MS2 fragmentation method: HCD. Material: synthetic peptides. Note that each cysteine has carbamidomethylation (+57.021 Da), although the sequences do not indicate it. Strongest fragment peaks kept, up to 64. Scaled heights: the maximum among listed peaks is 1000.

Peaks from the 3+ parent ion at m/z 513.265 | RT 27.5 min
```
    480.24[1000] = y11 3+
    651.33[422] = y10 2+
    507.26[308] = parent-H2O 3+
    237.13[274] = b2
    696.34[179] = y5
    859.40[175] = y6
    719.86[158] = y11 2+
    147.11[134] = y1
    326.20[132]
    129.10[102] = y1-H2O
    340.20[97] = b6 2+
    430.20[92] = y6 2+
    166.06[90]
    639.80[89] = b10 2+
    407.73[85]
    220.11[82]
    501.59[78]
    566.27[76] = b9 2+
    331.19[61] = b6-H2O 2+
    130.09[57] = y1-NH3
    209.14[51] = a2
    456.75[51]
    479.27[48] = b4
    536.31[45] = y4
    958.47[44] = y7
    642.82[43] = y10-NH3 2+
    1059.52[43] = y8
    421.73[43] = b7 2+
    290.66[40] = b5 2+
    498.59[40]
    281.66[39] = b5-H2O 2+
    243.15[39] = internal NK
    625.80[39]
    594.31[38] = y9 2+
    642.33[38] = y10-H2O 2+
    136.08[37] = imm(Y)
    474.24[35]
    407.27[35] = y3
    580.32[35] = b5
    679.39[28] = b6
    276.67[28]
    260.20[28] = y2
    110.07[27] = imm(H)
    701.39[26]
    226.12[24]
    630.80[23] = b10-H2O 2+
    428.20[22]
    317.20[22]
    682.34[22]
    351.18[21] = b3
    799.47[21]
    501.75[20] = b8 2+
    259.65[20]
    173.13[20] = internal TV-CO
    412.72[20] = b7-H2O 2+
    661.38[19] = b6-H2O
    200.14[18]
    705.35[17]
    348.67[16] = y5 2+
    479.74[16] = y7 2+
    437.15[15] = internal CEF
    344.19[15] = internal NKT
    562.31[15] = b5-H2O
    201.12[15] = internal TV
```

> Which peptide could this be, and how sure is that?
VHNKTVYCEFLK
Reliability: 0.99